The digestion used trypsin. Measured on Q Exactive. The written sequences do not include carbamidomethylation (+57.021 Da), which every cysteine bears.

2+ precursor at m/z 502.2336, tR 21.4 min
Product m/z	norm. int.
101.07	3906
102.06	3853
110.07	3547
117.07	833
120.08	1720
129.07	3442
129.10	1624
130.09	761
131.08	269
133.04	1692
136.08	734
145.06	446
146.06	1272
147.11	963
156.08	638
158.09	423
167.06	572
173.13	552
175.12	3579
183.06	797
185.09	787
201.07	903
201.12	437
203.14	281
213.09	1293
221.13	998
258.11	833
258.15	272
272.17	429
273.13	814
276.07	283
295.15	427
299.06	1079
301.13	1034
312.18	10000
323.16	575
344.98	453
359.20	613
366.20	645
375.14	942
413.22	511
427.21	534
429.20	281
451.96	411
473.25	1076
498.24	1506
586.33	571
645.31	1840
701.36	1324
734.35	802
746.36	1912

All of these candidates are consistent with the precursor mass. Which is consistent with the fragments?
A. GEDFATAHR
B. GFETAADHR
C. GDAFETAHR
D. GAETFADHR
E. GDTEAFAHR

D fits best. Ion matches (b and y): 2 for A, 4 for B, 2 for C, 9 for D and 2 for E.

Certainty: 0.99
Fragment matches: 101.07: a2, 102.06: Imm-E, 110.07: Imm-H, 120.08: Imm-F, 129.07: b2, 158.09: y1-NH3, 175.12: y1, 258.11: b3, 295.15: y2-NH3, 312.18: y2, 323.16: y5 2+, 427.21: y3, 429.20: y7-H2O 2+, 498.24: y4, 645.31: y5, 746.36: y6